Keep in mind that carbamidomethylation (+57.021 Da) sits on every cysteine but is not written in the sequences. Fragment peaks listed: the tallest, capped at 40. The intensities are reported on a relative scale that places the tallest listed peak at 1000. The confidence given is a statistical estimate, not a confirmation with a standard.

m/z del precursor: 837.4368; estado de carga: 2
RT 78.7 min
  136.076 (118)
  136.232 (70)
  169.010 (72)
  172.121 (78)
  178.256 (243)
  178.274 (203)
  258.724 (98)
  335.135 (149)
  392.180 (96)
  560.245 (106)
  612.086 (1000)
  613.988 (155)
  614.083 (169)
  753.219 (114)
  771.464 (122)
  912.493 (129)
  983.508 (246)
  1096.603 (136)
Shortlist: {"LDYWLAYETIMKK": "good, 90%"}
PTMs: none | Theoretical neutral mass: 1672.8535 Da | Mass error: +3.3 ppm | Intensity explained: 25% | Bond coverage: 4 of 12 | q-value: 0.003 | From protein: L-gulonolactone oxidase (Gulo, P58710) | Location: 377-389 | Order not shown by the fragments: L1-Y3, Y7-K13
Fragment annotation: 912.493 -> y7+ | 983.508 -> y8+ | 1096.603 -> y9+ | 392.180 -> b3+ | 560.245 -> b4-H2O+ | 136.076 -> immonium Y

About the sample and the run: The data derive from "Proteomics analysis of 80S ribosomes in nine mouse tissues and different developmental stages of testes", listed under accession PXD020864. Material from Mus musculus was analysed. Experimental condition: material: liver; time: adult; extract: 80S ribosome (monosome) proteins. The proteins underwent trypsin digestion. Setup: Orbitrap Fusion Lumos, HCD.